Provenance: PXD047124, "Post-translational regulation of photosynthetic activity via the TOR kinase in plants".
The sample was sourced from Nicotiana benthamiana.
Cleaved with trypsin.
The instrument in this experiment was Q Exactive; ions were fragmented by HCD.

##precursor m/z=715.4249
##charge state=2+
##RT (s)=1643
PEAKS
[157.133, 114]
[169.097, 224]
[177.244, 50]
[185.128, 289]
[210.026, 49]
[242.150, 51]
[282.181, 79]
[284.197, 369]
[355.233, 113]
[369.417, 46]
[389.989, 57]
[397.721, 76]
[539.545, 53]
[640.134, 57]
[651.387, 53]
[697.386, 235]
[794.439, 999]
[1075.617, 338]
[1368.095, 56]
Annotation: y6 (697.386); y7 +P (794.439); y7^2 (397.721); y10 +PAL (1075.617); b2 +AI (185.128); b3 +V (284.197); b4 +A (355.233); a2 (157.133); int AP (169.097); int PAL (282.181)
Match: AIVAPALPPPEQVK (0.90)
Error: +0.8 ppm
Protein: Remorin 1 (LOC107800107, A0A076L2F1)
Residues: 41-54
Observed mass: 1428.835 Da
Residues the ladder does not order: A1-I2, P5-L7, P9-K14